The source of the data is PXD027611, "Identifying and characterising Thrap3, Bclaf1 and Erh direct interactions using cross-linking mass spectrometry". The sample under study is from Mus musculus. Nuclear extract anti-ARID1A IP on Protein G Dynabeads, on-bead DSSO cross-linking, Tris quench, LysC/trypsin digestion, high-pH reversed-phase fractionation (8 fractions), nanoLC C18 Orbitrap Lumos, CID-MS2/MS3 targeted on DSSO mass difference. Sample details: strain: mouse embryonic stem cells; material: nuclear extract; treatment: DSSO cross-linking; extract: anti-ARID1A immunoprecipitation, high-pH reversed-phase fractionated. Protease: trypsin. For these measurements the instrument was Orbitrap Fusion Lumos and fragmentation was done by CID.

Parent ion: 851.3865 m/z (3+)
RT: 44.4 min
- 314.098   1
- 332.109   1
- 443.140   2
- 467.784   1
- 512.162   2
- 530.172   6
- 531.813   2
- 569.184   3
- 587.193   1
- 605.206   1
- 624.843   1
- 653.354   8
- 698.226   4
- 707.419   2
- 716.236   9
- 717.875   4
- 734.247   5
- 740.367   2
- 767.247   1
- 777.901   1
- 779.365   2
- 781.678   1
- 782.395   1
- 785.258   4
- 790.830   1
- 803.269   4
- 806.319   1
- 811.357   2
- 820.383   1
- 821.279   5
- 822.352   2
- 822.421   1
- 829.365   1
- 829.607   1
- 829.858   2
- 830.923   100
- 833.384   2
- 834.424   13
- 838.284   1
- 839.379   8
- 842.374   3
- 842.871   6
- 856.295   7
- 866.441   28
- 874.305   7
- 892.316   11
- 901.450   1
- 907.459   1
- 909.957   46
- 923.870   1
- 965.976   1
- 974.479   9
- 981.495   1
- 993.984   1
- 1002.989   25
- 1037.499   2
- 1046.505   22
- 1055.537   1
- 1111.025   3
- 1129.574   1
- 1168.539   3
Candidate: ESDESGESAPEEGGEGARAPQPIPR
Confidence: high, 99%
Mods: none
Theoretical neutral mass: 2551.1423 Da
Bonds covered: 15 of 24
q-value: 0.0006
Protein match: Autophagy-related protein 9A (Atg9a, Q68FE2)
Protein positions: 734-758
Organism: Mus musculus
Explained peaks:
* 830.92 = y16++
* 909.96 = y18++
* 866.44 = y17++
* 1002.99 = y20++
* 1046.51 = y21++
* 892.32 = b9
* 974.48 = y19++
* 716.24 = b7-H2O
* 653.35 = y13++
* 874.31 = b9-H2O
* 530.17 = b5-H2O
* 734.25 = b7
* 821.28 = b8
* 803.27 = b8-H2O
* 717.88 = y14++
* 1111.03 = y22++
* 1168.54 = y23++
* 1037.50 = y21-H2O++
* 779.37 = y23+++
* 443.14 = b4-H2O
* 531.81 = y10++
* 707.42 = y6
* 587.19 = b6-H2O
* 782.40 = y15++
* 332.11 = b3
* 993.98 = y20-H2O++
* 467.78 = y8++
* 605.21 = b6
* 314.10 = b3-H2O
* 624.84 = y12++
* 901.45 = y18-NH3++